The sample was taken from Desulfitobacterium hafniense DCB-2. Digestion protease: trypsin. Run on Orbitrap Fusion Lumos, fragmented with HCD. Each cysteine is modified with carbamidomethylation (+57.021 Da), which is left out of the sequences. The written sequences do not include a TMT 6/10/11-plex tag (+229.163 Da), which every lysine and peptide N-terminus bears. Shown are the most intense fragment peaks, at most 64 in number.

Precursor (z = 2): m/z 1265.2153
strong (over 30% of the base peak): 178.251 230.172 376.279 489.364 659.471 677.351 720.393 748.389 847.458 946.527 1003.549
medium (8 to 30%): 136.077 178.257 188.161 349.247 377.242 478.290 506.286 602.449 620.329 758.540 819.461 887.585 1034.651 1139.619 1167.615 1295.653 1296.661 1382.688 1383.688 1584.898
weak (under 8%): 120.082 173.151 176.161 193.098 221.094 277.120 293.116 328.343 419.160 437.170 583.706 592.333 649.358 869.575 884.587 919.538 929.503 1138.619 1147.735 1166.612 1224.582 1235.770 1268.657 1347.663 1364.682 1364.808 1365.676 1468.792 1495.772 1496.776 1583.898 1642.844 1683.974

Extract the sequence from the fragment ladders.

The neutral mass is 2528.416 Da for the 2+ precursor at m/z 1265.2153.

y fragments, read from the C-terminus, starting with one water and one proton (19.018):
y1 376.279: +357.261 = K(+229.16)
y2 489.364: +113.085 = L/I
y3 602.449: +113.085 = L/I
y4 659.471: +57.022 = G
y5 758.540: +99.069 = V
y6 887.585: +129.045 = E
y7 1034.651: +147.066 = F
y8 1147.735: +113.084 = L/I
y ion 1583.898: +436.163 = a stretch of undetermined residues
Whole peptide (MH+) minus the last y ion: 945.53 = a stretch of undetermined residues

b-ion ladder, read starting at the N-terminus, from a single proton (1.007):
b1 377.242: +376.235 = F with the terminal +229.16
b2 506.286: +129.044 = E
b3 620.329: +114.043 = N
b4 677.351: +57.022 = G
b5 748.389: +71.038 = A
b6 847.458: +99.069 = V
b7 946.527: +99.069 = V
b8 1003.549: +57.022 = G
b9 1166.612: +163.063 = Y
b10 1295.653: +129.041 = E
b11 1382.688: +87.035 = S
b12 1495.772: +113.084 = L/I
b13 1642.844: +147.072 = F

Matched to FENGAVVGYESLFEVGLIK, 2528.393 Da calc. Note that the steps do not separate L from I.

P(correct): 99%
Fragment assignments:
120.08 → immonium F
136.08 → immonium Y
193.10 → int. GY-CO
221.09 → int. GY
230.17 → cleaved tag
277.12 → int. FE
293.12 → int. YE
349.25 → a1+
376.28 → y1+
377.24 → b1+
437.17 → int. GYES
478.29 → a2+
489.36 → y2+
506.29 → b2+
592.33 → a3+
602.45 → y3+
620.33 → b3+
649.36 → a4+
659.47 → y4+
677.35 → b4+
720.39 → a5+
748.39 → b5+
758.54 → y5+
819.46 → a6+
847.46 → b6+
869.58 → y6-H2O+
887.59 → y6+
929.50 → b7-NH3+
946.53 → b7+
1003.55 → b8+
1034.65 → y7+
1138.62 → a9+
1147.74 → y8+
1166.61 → b9+
1295.65 → b10+
1296.66 → b10+ isotope
1364.68 → b11-H2O+
1365.68 → b11-H2O+ isotope
1382.69 → b11+
1383.69 → b11+ isotope
1495.77 → b12+
1496.78 → b12+ isotope
1583.90 → y12+
1584.90 → y12+ isotope
1642.84 → b13+